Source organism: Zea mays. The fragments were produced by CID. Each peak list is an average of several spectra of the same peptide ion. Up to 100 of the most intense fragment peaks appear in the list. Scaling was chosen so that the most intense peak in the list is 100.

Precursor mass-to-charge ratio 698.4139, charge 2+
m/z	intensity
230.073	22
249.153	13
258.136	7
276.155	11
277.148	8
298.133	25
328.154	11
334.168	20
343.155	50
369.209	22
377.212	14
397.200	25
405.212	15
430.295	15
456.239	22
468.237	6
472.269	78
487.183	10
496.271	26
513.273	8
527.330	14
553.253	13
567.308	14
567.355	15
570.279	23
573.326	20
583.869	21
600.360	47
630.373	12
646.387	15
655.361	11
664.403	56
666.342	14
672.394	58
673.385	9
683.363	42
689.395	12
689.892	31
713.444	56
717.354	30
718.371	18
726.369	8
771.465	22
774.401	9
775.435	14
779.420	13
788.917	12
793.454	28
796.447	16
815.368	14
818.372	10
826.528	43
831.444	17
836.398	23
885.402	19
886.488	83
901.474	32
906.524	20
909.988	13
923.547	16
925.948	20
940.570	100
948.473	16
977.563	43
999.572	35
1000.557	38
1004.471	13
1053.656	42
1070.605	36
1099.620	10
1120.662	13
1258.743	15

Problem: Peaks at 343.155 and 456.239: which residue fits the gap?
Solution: gap=113.084; residue=leucine or isoleucine (L/I); residue mass=113.084

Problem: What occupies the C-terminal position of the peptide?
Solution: Lysine, written K.

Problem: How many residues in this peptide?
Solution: 12 residues in total.

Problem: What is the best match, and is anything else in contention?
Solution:
- DNLLNLLKPVEK [confident]

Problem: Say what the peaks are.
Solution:
230.073: b2
258.136: y2-H2O
276.155: y2
343.155: b3
456.239: b4
472.269: y4
527.330: y9++
553.253: b5-NH3
570.279: b5
583.869: y10++
600.360: y5
655.361: a6
666.342: b6-NH3
683.363: b6
689.395: p-H2O++
689.892: p-NH3++
713.444: y6
779.420: b7-NH3
796.447: b7
826.528: y7
906.524: b8-H2O
923.547: y8-NH3
940.570: y8
1053.656: y9
1120.662: b10

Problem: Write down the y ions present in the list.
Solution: y2, y4, y5, y6, y7, y8, y9 and y10.

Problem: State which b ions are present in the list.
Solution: b2, b3, b4, b5, b6, b7 and b10.